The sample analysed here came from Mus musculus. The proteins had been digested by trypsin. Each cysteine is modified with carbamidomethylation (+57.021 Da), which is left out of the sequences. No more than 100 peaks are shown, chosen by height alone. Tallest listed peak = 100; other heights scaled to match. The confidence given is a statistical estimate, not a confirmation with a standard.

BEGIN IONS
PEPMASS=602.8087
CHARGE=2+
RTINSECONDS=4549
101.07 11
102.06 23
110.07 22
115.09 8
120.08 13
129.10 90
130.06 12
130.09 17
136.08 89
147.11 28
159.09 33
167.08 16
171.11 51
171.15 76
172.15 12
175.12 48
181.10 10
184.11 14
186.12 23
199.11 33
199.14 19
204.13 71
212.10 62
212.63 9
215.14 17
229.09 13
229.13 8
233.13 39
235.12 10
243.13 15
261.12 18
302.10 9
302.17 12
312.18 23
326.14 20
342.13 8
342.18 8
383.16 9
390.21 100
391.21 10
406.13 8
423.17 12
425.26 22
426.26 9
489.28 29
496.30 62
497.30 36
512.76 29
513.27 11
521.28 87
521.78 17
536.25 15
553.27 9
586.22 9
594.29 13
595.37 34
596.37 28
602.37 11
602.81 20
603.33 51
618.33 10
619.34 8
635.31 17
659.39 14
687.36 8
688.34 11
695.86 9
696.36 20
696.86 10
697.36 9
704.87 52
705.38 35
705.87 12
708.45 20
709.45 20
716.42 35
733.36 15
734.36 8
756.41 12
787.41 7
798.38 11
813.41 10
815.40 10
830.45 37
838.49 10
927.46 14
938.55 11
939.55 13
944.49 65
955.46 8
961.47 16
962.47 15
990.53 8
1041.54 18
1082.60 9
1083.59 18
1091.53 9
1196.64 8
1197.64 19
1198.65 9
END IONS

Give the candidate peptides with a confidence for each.
YPNNGGIVWGK (confidence 0.99)

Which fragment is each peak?
mz,ion
129.10,y1-H2O
130.09,y1-NH3
136.08,imm Y
147.11,y1
159.09,imm W
186.12,y2-H2O
204.13,y2
229.09,internal NGG
233.13,a2
261.12,b2
326.14,internal PNN
342.18,internal NGGI
383.16,internal PNNG
390.21,y3
391.21,y3+i
489.28,y4
512.76,y10-NH3(2+)
513.27,y10-NH3(2+)+i
521.28,y10(2+)
521.78,y10(2+)+i
553.27,internal PNNGGI
586.22,b6-NH3
594.29,p-NH3(2+)
602.81,p(2+)
659.39,y6
787.41,a8
798.38,b8-NH3
815.40,b8
830.45,y8
927.46,y9-NH3
944.49,y9
1041.54,y10

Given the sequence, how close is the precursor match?
The theoretical m/z is 602.8091, which gives an error of -0.7 ppm.